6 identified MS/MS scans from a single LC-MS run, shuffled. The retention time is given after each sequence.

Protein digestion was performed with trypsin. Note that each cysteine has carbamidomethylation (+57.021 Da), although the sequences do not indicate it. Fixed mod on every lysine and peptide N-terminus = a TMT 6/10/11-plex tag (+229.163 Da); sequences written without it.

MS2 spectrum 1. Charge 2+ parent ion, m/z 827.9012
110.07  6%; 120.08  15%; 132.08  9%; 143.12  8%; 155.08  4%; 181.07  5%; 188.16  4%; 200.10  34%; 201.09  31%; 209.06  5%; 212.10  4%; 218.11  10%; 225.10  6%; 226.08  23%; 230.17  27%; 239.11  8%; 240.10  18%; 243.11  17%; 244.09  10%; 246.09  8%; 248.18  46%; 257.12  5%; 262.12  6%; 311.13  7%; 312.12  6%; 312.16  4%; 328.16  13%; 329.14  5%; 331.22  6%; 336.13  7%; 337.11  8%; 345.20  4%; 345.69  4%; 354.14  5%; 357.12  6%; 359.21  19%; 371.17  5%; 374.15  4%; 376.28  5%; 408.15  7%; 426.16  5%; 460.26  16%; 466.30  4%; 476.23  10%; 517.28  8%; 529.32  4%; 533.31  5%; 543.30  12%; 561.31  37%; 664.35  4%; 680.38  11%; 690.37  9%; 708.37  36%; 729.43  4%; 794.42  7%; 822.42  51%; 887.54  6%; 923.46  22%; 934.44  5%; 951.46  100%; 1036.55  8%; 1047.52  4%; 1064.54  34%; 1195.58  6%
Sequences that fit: {"ETTFNELMNQQA": 0.99}
Annotation: imm(F) at 120.08, y2-H2O at 200.10, y2-NH3 at 201.09, y2 at 218.11, int NE-H2O at 226.08, whole tag at 230.17, int NQ at 243.11, int NE at 244.09, int MN at 246.09, int QQ at 257.12, int FN at 262.12, y3-H2O at 328.16, y3-NH3 at 329.14, a1 at 331.22, b1 at 359.21, int NQQ at 371.17, int MNQ at 374.15, b2 at 460.26, a3 at 533.31, b3-H2O at 543.30, b3 at 561.31, a4 at 680.38, b4-H2O at 690.37, b4 at 708.37, a5 at 794.42, b5 at 822.42, a6 at 923.46, b6-NH3 at 934.44, b6 at 951.46, a7 at 1036.55, b7-NH3 at 1047.52, b7 at 1064.54, b8 at 1195.58
Eluted at 56.8 min

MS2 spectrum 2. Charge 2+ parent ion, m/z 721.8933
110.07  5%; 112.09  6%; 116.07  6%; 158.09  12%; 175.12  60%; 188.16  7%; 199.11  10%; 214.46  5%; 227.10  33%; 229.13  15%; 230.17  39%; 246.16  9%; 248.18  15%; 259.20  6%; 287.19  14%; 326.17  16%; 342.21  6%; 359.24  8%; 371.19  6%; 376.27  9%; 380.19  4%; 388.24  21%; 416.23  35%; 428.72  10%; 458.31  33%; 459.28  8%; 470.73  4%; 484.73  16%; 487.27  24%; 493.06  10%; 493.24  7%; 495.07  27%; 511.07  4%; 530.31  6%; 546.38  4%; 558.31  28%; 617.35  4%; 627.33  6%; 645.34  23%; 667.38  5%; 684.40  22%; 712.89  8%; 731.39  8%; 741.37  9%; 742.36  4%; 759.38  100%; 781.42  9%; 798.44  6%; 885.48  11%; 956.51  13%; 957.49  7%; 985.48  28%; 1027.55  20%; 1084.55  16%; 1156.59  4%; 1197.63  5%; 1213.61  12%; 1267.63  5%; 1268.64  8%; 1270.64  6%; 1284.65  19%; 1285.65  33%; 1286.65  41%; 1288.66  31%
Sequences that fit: {"GEAASNPEVIAR": 0.99}
Annotation: imm(R-NH3) at 112.09, y1-NH3 at 158.09, y1 at 175.12, int PE-CO at 199.11, int PE at 227.10, y2-NH3 at 229.13, whole tag at 230.17, y2 at 246.16, a1 at 259.20, b1 at 287.19, int PEV at 326.17, y3-NH3 at 342.21, y3 at 359.24, a2 at 388.24, b2 at 416.23, y4 at 458.31, a3 at 459.28, b3 at 487.27, a4 at 530.31, b4 at 558.31, a5 at 617.35, b5-H2O at 627.33, b5 at 645.34, y6-NH3 at 667.38, y6 at 684.40, precursor-H2O^2 at 712.89, a6 at 731.39, b6-H2O at 741.37, b6-NH3 at 742.36, b6 at 759.38, y7-NH3 at 781.42, y7 at 798.44, y8 at 885.48, y9 at 956.51, b8 at 985.48, y10 at 1027.55, b9 at 1084.55, y11 at 1156.59, b10 at 1197.63
Eluted at 32.7 min

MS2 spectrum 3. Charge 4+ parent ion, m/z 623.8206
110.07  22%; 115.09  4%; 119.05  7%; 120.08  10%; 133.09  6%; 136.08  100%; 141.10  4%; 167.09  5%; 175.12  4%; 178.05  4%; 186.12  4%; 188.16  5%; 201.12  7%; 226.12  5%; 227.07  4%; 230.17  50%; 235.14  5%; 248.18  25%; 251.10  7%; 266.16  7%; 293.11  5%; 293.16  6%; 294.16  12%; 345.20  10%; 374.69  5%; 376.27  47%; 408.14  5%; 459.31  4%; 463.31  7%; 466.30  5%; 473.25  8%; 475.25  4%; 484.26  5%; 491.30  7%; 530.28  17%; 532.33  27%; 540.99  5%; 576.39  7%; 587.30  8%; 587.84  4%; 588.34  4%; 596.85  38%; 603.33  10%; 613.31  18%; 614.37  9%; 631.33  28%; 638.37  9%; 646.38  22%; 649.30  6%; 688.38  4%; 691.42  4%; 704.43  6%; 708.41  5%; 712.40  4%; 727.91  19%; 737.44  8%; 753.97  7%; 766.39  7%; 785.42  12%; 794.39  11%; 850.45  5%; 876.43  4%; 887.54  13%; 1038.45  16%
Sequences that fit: {"DQGTYEDYVEGLRVFDK": 0.99}
Annotation: imm(F) at 120.08, imm(Y) at 136.08, whole tag at 230.17, int YE at 293.11, b1 at 345.20, y1 at 376.27, int YED at 408.14, b2 at 473.25, y2 at 491.30, b3 at 530.28, y7^2 at 532.33, y8-H2O^2 at 587.84, y8-H2O^2 M+1 at 588.34, y8^2 at 596.85, a4 at 603.33, b4-H2O at 613.31, b4 at 631.33, y3 at 638.37, y9^2 at 646.38, y10^2 at 727.91, y4 at 737.44, a5 at 766.39, y11^2 at 785.42, b5 at 794.39, b7 at 1038.45
Eluted at 60.9 min

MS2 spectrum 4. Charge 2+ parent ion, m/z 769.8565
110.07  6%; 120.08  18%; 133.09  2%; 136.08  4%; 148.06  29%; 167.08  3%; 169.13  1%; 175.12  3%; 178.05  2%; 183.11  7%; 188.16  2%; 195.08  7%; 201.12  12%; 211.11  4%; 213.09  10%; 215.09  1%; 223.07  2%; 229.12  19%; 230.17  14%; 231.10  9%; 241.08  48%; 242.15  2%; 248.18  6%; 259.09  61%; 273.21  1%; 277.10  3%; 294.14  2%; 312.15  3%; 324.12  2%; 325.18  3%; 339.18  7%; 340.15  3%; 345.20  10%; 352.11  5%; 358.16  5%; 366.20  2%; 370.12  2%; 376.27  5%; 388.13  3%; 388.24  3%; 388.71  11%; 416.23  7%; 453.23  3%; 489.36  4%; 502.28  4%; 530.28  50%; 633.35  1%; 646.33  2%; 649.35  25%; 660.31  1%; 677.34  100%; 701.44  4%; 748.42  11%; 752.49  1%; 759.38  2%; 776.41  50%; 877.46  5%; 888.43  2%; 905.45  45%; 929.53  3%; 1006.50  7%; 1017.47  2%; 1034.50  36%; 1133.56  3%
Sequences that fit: {"DANFVEEVEEE": 0.99}
Annotation: imm(F) at 120.08, y1 at 148.06, int VE-CO at 201.12, int VE-H2O at 211.11, int VE at 229.12, whole tag at 230.17, y2-H2O at 259.09, y2 at 277.10, int VEE-H2O at 340.15, b1 at 345.20, int VEE at 358.16, y3-H2O at 388.13, a2 at 388.24, b2 at 416.23, a3 at 502.28, b3 at 530.28, a4 at 649.35, b4-NH3 at 660.31, b4 at 677.34, a5 at 748.42, b5-NH3 at 759.38, b5 at 776.41, a6 at 877.46, b6-NH3 at 888.43, b6 at 905.45, a7 at 1006.50, b7-NH3 at 1017.47, b7 at 1034.50, b8 at 1133.56
Eluted at 57.7 min

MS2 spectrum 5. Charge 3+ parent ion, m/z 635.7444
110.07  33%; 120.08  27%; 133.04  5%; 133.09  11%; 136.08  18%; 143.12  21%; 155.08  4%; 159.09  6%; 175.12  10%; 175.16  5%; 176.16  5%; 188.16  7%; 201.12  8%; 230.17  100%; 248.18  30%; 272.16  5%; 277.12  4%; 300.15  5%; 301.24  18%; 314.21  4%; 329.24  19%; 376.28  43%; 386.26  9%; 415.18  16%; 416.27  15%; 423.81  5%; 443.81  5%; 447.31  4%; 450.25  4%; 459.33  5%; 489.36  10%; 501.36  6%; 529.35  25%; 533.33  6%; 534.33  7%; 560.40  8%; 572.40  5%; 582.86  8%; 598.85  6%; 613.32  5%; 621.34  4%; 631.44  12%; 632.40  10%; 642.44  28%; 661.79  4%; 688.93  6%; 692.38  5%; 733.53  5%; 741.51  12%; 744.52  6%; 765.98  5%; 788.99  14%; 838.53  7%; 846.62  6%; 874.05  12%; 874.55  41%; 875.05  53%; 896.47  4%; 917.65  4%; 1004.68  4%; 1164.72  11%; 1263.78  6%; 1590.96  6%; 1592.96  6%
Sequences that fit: {"VSLIVCSALKK": 0.99}
Annotation: imm(C(cam)) at 133.04, whole tag at 230.17, int SAL at 272.16, a1 at 301.24, int SLI at 314.21, b1 at 329.24, y1 at 376.28, b2 at 416.27, y3^2 at 423.81, y4^2 at 459.33, a3 at 501.36, b3 at 529.35, y6^2 at 582.86, y7^2 at 632.40, b4 at 642.44, y8^2 at 688.93, y2 at 733.53, b5 at 741.51, y10^2 at 788.99, y3 at 846.62, y4 at 917.65, y5 at 1004.68, y6 at 1164.72, y7 at 1263.78
Eluted at 61.2 min

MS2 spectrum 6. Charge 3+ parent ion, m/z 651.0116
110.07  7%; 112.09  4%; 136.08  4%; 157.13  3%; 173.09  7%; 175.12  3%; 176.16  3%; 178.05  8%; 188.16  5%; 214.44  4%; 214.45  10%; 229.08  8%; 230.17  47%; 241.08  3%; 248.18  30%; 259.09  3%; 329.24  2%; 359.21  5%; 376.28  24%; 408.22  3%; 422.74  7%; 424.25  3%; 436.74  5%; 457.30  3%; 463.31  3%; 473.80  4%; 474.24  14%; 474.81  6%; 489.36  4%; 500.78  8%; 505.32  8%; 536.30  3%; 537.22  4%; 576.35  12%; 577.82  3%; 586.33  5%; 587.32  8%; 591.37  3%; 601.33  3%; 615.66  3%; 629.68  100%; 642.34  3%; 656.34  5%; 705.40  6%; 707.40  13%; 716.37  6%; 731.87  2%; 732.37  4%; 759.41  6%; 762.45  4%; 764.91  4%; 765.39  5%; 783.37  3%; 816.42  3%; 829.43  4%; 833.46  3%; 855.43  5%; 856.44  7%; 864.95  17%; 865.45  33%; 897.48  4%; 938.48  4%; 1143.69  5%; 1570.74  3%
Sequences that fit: {"EDIERM[Oxidation]VQEAEK": 0.99}
Annotation: imm(R-NH3) at 112.09, whole tag at 230.17, b1 at 359.21, y1 at 376.28, y5-H2O^2 at 408.22, b5^2 at 436.74, b2 at 474.24, y2 at 505.32, y3 at 576.35, b3 at 587.32, precursor-CH4SO^3 at 629.68, y4 at 705.40, b4 at 716.37, y5-NH3 at 816.42, y5 at 833.46, b5-NH3 at 855.43
Eluted at 42.4 min